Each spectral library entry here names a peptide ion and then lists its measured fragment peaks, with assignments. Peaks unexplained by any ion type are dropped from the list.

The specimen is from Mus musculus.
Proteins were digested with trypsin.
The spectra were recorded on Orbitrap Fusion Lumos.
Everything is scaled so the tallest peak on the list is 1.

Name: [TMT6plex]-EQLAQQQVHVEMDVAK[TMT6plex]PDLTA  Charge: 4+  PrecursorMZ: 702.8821
191.1030  0.170 y2
230.1707  1.000 tag ion
326.1719  0.202 int. PDL
336.2013  0.104 int. VHV
359.2137  0.077 b1
427.2195  0.079 int. PDLT
464.2596  0.079 int. QVHV
487.2726  0.247 b2
516.2675  0.140 y5
528.3718  0.065 int. VAK[TMT6plex]
570.3462  0.071 int. K[TMT6plex]PD
572.3630  0.058 a3
600.3567  0.314 b3
641.3835  0.087 int. AK[TMT6plex]PD
643.3989  0.069 a4
646.3528  0.242 b9^2
671.3942  0.347 b4
695.8870  0.083 b10^2
760.4081  0.107 b11^2
760.9099  0.123 b11^2 13C
799.4526  0.294 b5
873.5260  0.053 y6
883.4421  0.143 b13^2
883.9433  0.192 b13^2 13C
927.5112  0.190 b6
1027.5740  0.041 a7
1055.5693  0.290 b7
1126.6423  0.041 a8
1154.6379  0.301 b8
Confidence: 99%

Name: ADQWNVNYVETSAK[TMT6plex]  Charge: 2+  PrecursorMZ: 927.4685
136.0759  0.134 Y immonium
159.0767  0.102 a2
159.0919  0.511 W immonium
186.1240  0.159 int. NV-28
187.0716  0.395 b2
214.1190  0.299 int. NV
230.1706  1.000 tag ion
244.0932  0.318 int. DQ
250.1191  0.209 int. NY-28
278.1140  0.149 int. NY
287.1355  0.074 a3
287.1507  0.103 int. QW-28
297.1199  0.082 b3-18
301.1301  0.225 int. WN
315.1305  0.473 b3
315.1454  0.100 int. QW
328.1623  0.099 int. NVN
376.2763  0.934 y1
377.1826  0.187 int. VNY
400.1987  0.102 int. WNV
429.1889  0.075 int. QWN
447.3134  0.532 y2
501.2097  0.126 b4
534.3455  0.621 y3
598.2260  0.086 b5-17
615.2527  0.081 b5
635.3932  0.679 y4
714.3215  0.065 b6
746.4252  0.191 y5-18
764.4357  0.677 y5
863.5041  0.461 y6
1026.5667  0.192 y7
1140.6099  0.229 y8
Confidence: 99%

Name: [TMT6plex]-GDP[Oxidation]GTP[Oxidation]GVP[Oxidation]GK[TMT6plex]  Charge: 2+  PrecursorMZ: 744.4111
143.0816  0.023 int. P[Oxidation]G-28
171.0768  0.058 int. P[Oxidation]G
230.1705  0.644 tag ion
254.1137  0.023 int. P[Oxidation]GT-18
270.1447  0.031 int. P[Oxidation]GV
272.1248  0.026 int. P[Oxidation]GT
287.1922  0.093 b1
376.2763  0.253 y1
402.2191  0.824 b2
433.2967  0.032 y2
515.2667  0.025 b3
541.2612  0.033 int. P[Oxidation]GTP[Oxidation]GV
546.3453  1.000 y3
572.2877  0.091 b4
601.3138  0.035 y10^2
645.3412  0.176 a5
645.4132  0.051 y4
655.3236  0.048 b5-18
673.3360  0.171 b5
702.4366  0.023 y5
815.4826  0.346 y6
843.4041  0.214 b7
914.4775  0.198 a8
916.5300  0.022 y7
942.4717  0.170 b8
1086.5988  0.157 y9
Confidence: 90%

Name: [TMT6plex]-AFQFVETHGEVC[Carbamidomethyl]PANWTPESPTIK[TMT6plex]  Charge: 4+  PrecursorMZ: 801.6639
120.0811  0.109 F immonium
133.0433  0.103 C(cam) immonium
141.1026  0.073 int. PA-28
159.0920  0.739 W immonium
169.0976  0.099 int. PA
171.1132  0.064 int. TP-28
195.0881  0.060 int. HG
199.1081  0.356 int. TP
227.1031  0.382 int. PE
230.1707  0.390 tag ion
239.1145  0.060 int. TH
268.1297  0.061 int. GEV-18
273.2131  0.057 a1
283.1407  0.217 int. PAN
286.1402  0.067 int. GEV
301.2080  0.126 b1
314.1354  0.310 int. PES
324.1311  0.068 int. HGE
329.1286  0.098 int. C[Carbamidomethyl]PA
344.2345  0.099 y4^2
376.2766  0.786 y1
423.1999  0.059 int. HGEV
425.1790  0.073 int. ETHG
443.1716  0.061 int. C[Carbamidomethyl]PAN
448.2764  0.130 b2
489.3610  0.345 y2
576.3353  0.369 b3
586.3098  0.087 b8-18^2
590.4088  0.292 y3
595.3148  0.177 b8^2
623.8259  0.369 b9^2
679.3418  0.057 b10-18^2
687.4616  0.951 y4
688.3472  1.000 b10^2
695.4088  0.080 a4
723.4041  0.467 b4
737.8821  0.448 b11^2
774.4937  0.457 y5
794.4777  0.059 a5
817.8968  0.359 b12^2
822.4727  0.327 b5
901.9429  0.058 b14^2
903.5355  0.118 y6
923.5193  0.058 a6
951.5150  0.515 b6
958.9644  0.082 b15^2
1000.5887  0.630 y7
1024.5676  0.075 a7
1034.5514  0.162 b7-18
1052.5621  0.448 b7
1189.6222  0.081 b8
1375.6854  0.096 b10
Confidence: 99%